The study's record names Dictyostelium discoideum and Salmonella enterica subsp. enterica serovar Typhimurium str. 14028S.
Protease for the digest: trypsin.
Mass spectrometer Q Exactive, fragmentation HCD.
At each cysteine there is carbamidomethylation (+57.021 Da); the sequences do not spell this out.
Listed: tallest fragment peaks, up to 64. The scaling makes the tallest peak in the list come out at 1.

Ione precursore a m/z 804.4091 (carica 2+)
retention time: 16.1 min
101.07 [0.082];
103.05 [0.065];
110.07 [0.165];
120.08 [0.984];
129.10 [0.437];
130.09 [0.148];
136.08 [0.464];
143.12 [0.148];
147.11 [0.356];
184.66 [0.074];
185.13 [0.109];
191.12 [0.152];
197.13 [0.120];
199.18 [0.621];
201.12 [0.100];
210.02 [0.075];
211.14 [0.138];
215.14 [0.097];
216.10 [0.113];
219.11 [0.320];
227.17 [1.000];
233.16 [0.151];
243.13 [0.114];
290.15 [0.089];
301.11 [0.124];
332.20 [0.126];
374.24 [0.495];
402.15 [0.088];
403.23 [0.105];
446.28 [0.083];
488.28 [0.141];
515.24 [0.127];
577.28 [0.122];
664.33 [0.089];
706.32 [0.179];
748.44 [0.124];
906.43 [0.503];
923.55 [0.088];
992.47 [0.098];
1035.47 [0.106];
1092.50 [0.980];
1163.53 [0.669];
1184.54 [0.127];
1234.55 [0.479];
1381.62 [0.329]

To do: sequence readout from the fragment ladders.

Precursor neutral mass is 1606.804 Da (m/z 804.4091, charge state 2+).

y ladder, read from the C-terminal end, beginning with water plus a proton (19.018):
y1 147.11: +128.09 = K
y? 577.28: +430.17 = an unread stretch
y? 706.32: +129.04 = E
y? 906.43: +200.11 = possibly L/I + S, or T + V
y? 1035.47: +129.04 = E
y? 1092.50: +57.03 = G
y? 1163.53: +71.03 = A
y? 1234.55: +71.02 = A
y? 1381.62: +147.07 = F
What is left from the last y ion to MH+: 226.19 = an unread stretch

With a proton (1.007) as the starting point, the b ladder from the N-terminus reads:
b2 227.17: +226.16 = perhaps L/I + L/I
b3 374.24: +147.07 = F

What the steps support is [226.16 Da]FAAGE[200.11 Da]E[430.17 Da]K; they leave the rest open.

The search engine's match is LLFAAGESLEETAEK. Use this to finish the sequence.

226.16: LL, 226.168 by calculation
200.11: SL, 200.116 by calculation
430.17: ETAE, 430.170 by calculation
The whole peptide comes to 1606.809 Da, against 1606.804 measured.

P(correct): 0.99
Fragment assignments: 120.08 = imm(F), 129.10 = y1-H2O, 130.09 = y1-NH3, 147.11 = y1, 191.12 = FA-CO internal, 199.18 = a2, 201.12 = SL internal, 215.14 = LE-CO internal, 219.11 = FA internal, 227.17 = b2, 243.13 = LE internal, 332.20 = LFA internal, 374.24 = b3, 577.28 = y5, 706.32 = y6, 906.43 = y8, 1035.47 = y9, 1092.50 = y10, 1163.53 = y11, 1234.55 = y12, 1381.62 = y13